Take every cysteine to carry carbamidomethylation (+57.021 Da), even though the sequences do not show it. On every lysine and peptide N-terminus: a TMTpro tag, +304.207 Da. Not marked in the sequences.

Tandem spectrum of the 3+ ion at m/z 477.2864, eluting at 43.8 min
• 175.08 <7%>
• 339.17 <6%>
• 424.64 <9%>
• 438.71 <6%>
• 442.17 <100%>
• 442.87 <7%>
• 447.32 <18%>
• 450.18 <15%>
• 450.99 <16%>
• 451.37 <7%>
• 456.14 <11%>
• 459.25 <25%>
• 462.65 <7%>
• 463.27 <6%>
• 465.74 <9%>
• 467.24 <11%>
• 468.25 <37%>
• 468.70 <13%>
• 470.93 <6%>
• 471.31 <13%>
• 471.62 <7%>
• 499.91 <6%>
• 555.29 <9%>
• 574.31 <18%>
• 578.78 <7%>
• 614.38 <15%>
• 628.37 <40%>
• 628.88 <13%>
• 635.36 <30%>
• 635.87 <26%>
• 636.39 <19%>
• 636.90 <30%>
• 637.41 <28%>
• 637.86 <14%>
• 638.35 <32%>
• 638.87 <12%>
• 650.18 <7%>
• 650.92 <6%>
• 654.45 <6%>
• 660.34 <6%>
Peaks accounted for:
ion	m/z
y1 +R	175.08
y4 +PPV	468.25
y5 +S	555.29
y6 +V	654.45
y8 2+ +EV	442.17
b3 2+ +SRE	339.17
b8 2+	578.78
b9 2+ +V	628.37
y4-H2O	450.18
b3-NH3	660.34
precursor-H2O 3+	471.31
Top candidate: SREVVSPPVR (0.99)
PTMs: only the fixed ones | Formula: C56[13C]7H109N17[15N]2O18 | Monoisotopic mass: 1428.8374 Da | Mass error: +0.0 ppm | Backbone bonds with an ion: 7 of 9 | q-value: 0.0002 | Protein: Neprosin PEP catalytic domain-containing protein (KY5_7519, A0A291QLY1) | Position in protein: 108-117 | Protein's organism: Streptomyces formicae | Precursor neutral mass: 1428.837 Da

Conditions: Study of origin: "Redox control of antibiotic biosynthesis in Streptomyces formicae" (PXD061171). organism=Streptomyces formicae. The sample: material: whole-cell biomass; medium: SFM agar; time: 5 days growth. The peptides come from proteins digested with trypsin. Spectra from Orbitrap Eclipse, fragmentation method CID. Fragment tolerance: 0.5 m/z.